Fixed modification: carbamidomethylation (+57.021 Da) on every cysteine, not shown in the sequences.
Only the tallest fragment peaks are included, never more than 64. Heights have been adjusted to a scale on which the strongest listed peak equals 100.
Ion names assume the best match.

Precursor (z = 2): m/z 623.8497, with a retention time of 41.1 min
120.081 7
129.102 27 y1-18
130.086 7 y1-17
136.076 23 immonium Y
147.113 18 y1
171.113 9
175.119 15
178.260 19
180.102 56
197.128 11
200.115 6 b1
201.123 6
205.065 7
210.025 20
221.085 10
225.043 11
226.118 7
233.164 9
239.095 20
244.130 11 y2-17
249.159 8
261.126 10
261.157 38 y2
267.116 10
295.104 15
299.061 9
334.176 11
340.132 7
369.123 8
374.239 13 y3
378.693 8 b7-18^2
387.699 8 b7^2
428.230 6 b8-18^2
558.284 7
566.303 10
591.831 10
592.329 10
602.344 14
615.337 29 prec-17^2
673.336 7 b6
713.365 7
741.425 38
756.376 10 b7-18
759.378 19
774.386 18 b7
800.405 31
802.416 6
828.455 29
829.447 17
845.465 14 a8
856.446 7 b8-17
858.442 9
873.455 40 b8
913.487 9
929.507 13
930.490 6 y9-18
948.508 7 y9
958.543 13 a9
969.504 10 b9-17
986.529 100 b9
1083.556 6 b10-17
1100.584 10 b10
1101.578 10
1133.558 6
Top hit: (+43.01)-RVPGGYTVINK (prob. 0.80); else none of these (prob. 0.20)
Precursor neutral mass: 1245.685 Da

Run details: Sample origin: Mus musculus. Sample conditions: material: liver; time: adult; extract: 80S ribosome (monosome) proteins. Proteins were proteolysed with trypsin. Precursors were fragmented using HCD; instrument: Orbitrap Fusion Lumos.